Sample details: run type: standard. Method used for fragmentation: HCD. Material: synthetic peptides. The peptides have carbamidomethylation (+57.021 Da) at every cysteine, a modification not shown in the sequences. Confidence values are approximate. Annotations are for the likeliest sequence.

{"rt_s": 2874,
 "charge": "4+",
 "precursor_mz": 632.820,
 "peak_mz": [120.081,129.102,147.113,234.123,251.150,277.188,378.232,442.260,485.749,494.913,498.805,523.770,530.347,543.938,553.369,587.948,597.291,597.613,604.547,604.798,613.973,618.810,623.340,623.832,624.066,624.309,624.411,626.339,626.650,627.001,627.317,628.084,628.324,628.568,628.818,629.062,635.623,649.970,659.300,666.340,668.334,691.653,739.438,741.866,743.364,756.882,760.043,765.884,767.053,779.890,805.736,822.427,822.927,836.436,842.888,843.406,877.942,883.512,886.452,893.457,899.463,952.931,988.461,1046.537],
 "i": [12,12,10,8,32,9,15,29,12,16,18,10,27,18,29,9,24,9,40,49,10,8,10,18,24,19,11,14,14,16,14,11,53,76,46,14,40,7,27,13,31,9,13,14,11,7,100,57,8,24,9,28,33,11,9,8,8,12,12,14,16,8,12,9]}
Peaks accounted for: 147.113 y1 +K; 553.369 y5; 277.188 y5^2; 624.411 y6 +A; 739.438 y7 +D; 899.463 y8 +C; 1046.537 y9 +F; 523.770 y9^2; 779.890 y13^2; 836.436 y14^2 +I; 893.457 y15^2 +N; 760.043 y19^3; 805.736 y20^3 +H; 604.547 y20^4; 251.150 b2 +LH; 743.364 b6; 485.749 b8^2 +NI; 668.334 b11^2 +IDH; 741.866 b12^2 +F; 494.913 b12^3; 543.938 b13^3 +F; 952.931 b15^2 +CD; 635.623 b15^3; 988.461 b16^2 +A; 659.300 b16^3; 691.653 b17^3 +P; 129.102 y1-H2O; 628.324 precursor-H2O^4; 628.568 precursor-NH3^4; 120.081 imm F; 604.798 y20^4+i; 628.818 precursor-NH3^4+i
Rank 1: LHFCGKNIIDHFFCDAPPLVK
Certainty: 0.99
PTMs: only the fixed ones | Molecular formula: C117H174N30O29S2 | Calculated mass: 2527.2504 Da | Cleavages seen: 13 of 20 | Neutral mass: 2527.251 Da | Stretches of unproven order: F3-K6, I9-H11, P18-V20